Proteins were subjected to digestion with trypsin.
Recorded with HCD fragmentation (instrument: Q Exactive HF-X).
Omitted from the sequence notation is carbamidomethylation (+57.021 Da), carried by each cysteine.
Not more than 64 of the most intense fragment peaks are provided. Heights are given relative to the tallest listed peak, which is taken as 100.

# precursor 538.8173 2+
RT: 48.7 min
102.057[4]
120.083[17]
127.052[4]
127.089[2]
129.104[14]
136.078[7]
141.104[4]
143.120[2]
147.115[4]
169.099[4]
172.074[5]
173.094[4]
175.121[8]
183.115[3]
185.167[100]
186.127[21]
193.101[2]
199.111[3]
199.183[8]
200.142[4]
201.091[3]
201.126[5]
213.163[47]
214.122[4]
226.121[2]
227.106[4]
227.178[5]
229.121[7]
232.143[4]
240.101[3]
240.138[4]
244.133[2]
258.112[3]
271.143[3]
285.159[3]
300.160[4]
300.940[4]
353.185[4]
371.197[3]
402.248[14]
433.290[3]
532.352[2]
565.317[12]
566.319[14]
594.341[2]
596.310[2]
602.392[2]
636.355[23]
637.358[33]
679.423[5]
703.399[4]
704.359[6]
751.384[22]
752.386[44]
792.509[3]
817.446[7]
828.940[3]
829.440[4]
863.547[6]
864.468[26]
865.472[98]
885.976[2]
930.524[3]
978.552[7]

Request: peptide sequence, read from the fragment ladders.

The precursor at m/z 538.8173, charge 2+, has a neutral mass of 1075.620 Da.

y series (read from the C-terminus; start 19.018, water plus a proton):
y1 175.121: +156.103 = R
y2 232.143: +57.022 = G
y4 402.248: +170.105 = a mass that would fit A + V, or G + L/I
y5 565.317: +163.069 = Y
y6 636.355: +71.038 = A
y7 751.384: +115.029 = D
y8 864.468: +113.084 = L/I
From the last y ion to the intact peptide (MH+): 212.16 = a mass that would fit L/I + V

Result: [212.16 Da]LDAY[170.105 Da]GR, incomplete where a mass is shown. L stands for leucine or isoleucine, which have the same mass.

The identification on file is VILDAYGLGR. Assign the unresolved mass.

212.16 Da is VI, whose residues add up to 212.152.
170.105 Da is GL, whose residues add up to 170.106.
Calculated mass 1075.603 Da; observed 1075.620 Da.

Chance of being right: 99%
Fragment ions:
185.167 a2
213.163 b2
864.468 y8
636.355 y6
751.384 y7
402.248 y4
565.317 y5
175.121 y1
136.078 immonium Y
300.160 int(LDA)
232.143 y2